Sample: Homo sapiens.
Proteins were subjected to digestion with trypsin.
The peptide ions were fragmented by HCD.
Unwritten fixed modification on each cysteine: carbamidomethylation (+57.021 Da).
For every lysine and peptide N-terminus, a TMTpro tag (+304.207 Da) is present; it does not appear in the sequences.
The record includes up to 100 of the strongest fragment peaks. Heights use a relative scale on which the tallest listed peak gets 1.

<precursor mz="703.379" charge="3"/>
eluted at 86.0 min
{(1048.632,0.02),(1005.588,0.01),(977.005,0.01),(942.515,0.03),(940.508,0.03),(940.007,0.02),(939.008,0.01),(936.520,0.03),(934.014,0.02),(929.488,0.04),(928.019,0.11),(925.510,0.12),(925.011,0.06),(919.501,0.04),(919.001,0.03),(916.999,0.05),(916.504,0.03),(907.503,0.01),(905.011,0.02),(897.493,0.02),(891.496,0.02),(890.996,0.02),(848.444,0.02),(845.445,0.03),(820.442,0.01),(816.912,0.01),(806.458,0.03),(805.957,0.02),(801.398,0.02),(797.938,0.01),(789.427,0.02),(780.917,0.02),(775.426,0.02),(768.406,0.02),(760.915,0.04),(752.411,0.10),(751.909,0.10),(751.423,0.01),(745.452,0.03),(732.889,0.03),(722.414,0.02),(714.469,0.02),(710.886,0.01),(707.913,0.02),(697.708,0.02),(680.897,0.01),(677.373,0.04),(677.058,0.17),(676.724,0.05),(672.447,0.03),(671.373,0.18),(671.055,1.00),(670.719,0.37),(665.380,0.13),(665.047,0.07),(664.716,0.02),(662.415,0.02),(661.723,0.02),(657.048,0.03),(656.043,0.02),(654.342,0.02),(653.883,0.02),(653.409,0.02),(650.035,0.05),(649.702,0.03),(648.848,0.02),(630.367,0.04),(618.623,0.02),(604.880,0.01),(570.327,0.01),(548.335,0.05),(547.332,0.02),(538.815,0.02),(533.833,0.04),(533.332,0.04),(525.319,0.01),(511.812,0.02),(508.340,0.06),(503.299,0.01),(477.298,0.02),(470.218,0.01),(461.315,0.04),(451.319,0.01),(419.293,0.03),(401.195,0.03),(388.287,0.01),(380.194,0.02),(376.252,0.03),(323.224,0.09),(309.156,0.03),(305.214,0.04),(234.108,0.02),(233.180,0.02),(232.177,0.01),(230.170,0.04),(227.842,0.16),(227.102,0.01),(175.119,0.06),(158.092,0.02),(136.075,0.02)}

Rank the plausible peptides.
RPRPPNAPS[Phospho]QDGK
How sure: 99%

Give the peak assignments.
305.214 -> tag ion, 451.319 -> y(1), 461.315 -> b(1), 503.299 -> b(6)-NH3(2+), 508.340 -> y(2), 511.812 -> b(6)(2+), 538.815 -> b(7)-NH3(2+), 547.332 -> b(7)(2+), 630.367 -> b(9)-H3PO4(2+), 648.848 -> y(10)-H3PO4(2+), 670.719 -> precursor-H3PO4(3+), 697.708 -> precursor-NH3(3+), 714.469 -> b(3), 751.423 -> y(4), 751.909 -> b(11)-H3PO4(2+), 752.411 -> b(11)-H3PO4(2+) M+1, 775.426 -> y(12)-H3PO4(2+), 820.442 -> y(5)-H3PO4, 1005.588 -> b(6)-NH3

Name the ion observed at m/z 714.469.
At m/z 714.469: b(3), corresponding to the first 3 residues (RPR), charge 1+.